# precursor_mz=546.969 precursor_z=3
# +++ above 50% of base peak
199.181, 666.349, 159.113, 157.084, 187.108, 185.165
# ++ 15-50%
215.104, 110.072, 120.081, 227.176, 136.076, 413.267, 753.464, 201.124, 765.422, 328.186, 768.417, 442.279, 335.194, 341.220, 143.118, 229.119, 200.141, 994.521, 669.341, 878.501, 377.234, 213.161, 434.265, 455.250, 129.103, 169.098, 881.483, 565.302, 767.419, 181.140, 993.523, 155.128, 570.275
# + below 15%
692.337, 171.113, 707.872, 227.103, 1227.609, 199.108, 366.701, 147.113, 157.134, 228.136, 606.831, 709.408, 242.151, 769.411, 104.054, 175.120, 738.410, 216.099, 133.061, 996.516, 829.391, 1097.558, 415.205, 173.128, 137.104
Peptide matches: {"LISVETDIVVDHYK(+8.01)": "98%"}
Molecular formula: C68[13C]6H119N15[15N]2O24
Share of listed intensity explained: 24%
Backbone bonds with an ion: 9 of 13
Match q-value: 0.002
Measured neutral mass: 1637.885 Da
Peak identities:
155.13 → y1
455.25 → y3
570.28 → y4
669.34 → y5
768.42 → y6
881.48 → y7
996.52 → y8
1097.56 → y9
227.18 → b2
199.18 → a2
328.19 → int(DIV)
110.07 → immonium H
136.08 → immonium Y

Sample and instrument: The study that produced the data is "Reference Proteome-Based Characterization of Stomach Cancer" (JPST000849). Taxon: Homo sapiens. The enzyme used for digestion was trypsin. Acquired on Q Exactive with HCD.